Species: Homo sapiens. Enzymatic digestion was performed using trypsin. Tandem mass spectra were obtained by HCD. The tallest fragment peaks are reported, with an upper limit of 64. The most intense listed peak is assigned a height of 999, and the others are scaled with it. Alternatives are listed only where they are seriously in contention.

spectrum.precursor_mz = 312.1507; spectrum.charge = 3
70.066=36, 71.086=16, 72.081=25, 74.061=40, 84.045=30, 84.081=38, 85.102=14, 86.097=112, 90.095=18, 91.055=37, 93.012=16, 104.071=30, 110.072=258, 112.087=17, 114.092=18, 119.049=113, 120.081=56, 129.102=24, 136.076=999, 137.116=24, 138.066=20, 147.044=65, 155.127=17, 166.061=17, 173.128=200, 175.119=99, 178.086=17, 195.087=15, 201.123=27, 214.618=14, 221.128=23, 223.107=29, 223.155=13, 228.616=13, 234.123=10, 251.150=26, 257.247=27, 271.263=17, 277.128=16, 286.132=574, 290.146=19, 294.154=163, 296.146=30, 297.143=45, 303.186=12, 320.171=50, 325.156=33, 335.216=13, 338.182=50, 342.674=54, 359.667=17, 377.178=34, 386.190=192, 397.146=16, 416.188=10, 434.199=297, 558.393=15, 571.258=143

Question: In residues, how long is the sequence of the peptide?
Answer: The peptide is 8 residues long.

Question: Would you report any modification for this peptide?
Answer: None to report.

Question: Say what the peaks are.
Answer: y1 +R (175.119), y2 +D (290.146), y3 +S (377.178), y4 +G (434.199), y5 +H (571.258), y5 2+ (286.132), y6 2+ +L (342.674), y7 2+ +S (386.190), y4-H2O (416.188), y5-H2O 2+ (277.128), a2 (223.107), internal SL-CO (173.128), internal HG (195.087), internal SL (201.123), internal LH-CO (223.155), internal LH (251.150), internal SLH-H2O (320.171), internal SLH (338.182), internal HGSD (397.146), L/I immonium (86.097), H immonium (110.072), R-NH3 immonium (112.087), Y immonium (136.076)

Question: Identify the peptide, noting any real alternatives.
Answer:
  YSLHGSDR	0.99

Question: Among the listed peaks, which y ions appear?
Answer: y1, y2, y3, y4, y5, y6 and y7.

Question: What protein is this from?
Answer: Tyrosine-protein kinase JAK1 (JAK1, P23458), residues 507 to 514.